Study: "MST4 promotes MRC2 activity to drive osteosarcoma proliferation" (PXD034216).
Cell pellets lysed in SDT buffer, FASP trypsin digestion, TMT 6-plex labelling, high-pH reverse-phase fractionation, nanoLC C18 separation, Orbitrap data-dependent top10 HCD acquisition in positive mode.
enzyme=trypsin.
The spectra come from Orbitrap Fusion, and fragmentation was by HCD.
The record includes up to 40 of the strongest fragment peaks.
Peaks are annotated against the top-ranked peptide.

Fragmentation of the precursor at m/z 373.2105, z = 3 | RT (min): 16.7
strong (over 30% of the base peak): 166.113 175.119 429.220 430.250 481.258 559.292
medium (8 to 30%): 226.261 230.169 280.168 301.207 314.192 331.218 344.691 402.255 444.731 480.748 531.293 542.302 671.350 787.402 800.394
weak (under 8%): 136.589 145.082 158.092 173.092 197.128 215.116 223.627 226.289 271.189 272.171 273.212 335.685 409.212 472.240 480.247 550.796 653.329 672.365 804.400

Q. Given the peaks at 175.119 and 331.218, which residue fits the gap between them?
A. Observed difference: 156.099. Matching residue: arginine (R). Residue mass: 156.101.

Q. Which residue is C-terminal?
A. Arginine, symbol R.

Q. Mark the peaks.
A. y1 (175.119), y2 (331.218), y2^2+ (166.113), y3^2+ (223.627), y4^2+ (280.168), y5^2+ (344.691), y6^2+ (409.212), b1 (301.207), b2 (430.250), b3 (559.292), b5 (787.402), y1-17 (158.092), y2-17 (314.192), y3-17 (429.220), y3-17^2+ (215.116), y4-17 (542.302), y5-17 (671.350), y5-18^2+ (335.685), y6-17 (800.394), a1 (273.212), a2 (402.255), a3 (531.293), cleaved tag (230.169)

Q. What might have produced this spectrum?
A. (tmt)-AEELDRR
Est. probability: 0.99

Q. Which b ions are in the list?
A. b1, b2, b3 and b5.

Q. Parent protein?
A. Secretory carrier-associated membrane protein 3 (SCAMP3, O14828), residues 110 to 116.